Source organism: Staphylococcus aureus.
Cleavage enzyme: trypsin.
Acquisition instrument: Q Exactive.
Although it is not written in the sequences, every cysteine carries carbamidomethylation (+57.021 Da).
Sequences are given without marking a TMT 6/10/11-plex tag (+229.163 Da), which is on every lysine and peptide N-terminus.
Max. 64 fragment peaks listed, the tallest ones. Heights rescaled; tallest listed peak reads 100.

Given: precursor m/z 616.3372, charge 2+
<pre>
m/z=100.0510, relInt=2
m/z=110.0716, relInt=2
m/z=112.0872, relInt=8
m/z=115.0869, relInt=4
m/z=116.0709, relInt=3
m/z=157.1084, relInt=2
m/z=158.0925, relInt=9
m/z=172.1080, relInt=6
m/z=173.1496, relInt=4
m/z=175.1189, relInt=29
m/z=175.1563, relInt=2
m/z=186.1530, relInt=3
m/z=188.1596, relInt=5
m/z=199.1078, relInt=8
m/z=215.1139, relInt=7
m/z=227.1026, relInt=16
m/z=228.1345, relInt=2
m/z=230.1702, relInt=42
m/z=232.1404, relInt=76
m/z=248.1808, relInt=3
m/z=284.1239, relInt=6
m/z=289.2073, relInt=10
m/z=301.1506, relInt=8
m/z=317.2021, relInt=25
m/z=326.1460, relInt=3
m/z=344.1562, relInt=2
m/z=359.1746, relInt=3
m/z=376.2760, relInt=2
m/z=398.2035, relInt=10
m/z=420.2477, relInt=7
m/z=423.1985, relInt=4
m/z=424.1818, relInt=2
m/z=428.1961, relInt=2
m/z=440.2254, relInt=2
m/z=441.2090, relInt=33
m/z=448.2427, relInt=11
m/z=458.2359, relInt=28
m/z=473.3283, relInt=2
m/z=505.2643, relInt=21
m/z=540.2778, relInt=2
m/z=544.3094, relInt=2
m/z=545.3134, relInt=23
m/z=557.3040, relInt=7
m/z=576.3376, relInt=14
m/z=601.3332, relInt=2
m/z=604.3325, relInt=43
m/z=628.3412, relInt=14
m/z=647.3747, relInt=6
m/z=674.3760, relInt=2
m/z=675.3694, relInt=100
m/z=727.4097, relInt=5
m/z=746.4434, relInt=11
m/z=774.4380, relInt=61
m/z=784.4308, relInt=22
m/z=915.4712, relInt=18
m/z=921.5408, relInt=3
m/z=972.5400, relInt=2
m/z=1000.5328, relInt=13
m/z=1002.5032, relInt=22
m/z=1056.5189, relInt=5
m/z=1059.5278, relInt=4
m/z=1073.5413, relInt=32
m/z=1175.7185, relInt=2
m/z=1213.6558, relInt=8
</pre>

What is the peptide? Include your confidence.
SMGVAVPEGR (confidence 0.99)

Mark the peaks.
imm R-NH3 112.0872
y_1-H2O 157.1084
y_1-NH3 158.0925
y_1 175.1189
int. PE-CO 199.1078
y_2-NH3 215.1139
int. PE 227.1026
int. GVA 228.1345
whole tag 230.1702
y_2 232.1404
int. PEG 284.1239
a_1 289.2073
b_1 317.2021
y_3-NH3 344.1562
int. MGVA 359.1746
a_2 420.2477
y_4-H2O 440.2254
y_4-NH3 441.2090
b_2 448.2427
y_4 458.2359
b_3 505.2643
y_5-NH3 540.2778
y_5 557.3040
a_4 576.3376
b_4 604.3325
y_6 628.3412
a_5 647.3747
b_5 675.3694
y_7 727.4097
a_6 746.4434
b_6 774.4380
y_8 784.4308
y_9 915.4712
a_8 972.5400
b_8 1000.5328

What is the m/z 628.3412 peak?
That peak, m/z 628.3412, is y_6: the last 6 residues (AVPEGR), charge 1+.